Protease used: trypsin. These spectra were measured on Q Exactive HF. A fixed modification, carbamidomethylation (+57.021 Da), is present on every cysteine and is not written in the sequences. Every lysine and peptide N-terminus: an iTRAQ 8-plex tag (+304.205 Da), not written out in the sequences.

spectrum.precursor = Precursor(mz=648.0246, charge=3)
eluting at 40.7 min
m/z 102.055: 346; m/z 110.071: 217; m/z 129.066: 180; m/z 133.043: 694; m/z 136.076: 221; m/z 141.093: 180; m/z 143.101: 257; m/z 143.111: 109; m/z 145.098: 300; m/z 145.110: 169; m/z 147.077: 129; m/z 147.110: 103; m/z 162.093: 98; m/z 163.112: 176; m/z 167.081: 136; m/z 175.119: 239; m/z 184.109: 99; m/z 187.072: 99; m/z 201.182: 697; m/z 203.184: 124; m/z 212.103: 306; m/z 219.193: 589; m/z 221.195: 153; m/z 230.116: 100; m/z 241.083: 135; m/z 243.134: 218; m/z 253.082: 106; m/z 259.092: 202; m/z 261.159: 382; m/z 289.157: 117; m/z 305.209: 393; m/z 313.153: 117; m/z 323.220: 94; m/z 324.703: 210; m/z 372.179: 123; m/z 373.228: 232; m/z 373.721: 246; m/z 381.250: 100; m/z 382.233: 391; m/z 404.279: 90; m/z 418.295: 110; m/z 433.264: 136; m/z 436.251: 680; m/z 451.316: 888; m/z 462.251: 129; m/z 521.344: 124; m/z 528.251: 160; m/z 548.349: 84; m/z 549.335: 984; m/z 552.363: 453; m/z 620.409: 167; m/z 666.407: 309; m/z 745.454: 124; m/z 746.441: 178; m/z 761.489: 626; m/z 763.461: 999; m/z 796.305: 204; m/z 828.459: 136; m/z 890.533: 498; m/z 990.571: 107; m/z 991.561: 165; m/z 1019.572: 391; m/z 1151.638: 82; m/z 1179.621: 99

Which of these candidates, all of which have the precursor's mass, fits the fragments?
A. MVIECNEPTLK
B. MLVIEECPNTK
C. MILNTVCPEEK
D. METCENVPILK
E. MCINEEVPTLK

Choose B, MLVIEECPNTK. b and y ions matched: 2 for A, 11 for B, 3 for C, 2 for D and 2 for E.

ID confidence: 99%
Fragment ions:
763.461 y4
549.335 b2
451.316 y1
133.043 imm(C(cam))
436.251 b1
761.489 b4
890.533 b5
552.363 y2
1019.572 b6
382.233 y4++
102.055 imm(E)
666.407 y3
212.103 int. PN
373.721 y4-NH3++
373.228 y4-H2O++
243.134 int. IE
324.703 y3-H2O++
259.092 int. EE
746.441 y4-NH3
620.409 a3
241.083 int. EE-H2O
462.251 y5++
745.454 y4-H2O
521.344 a2
313.153 int. PNT
184.109 int. PN-CO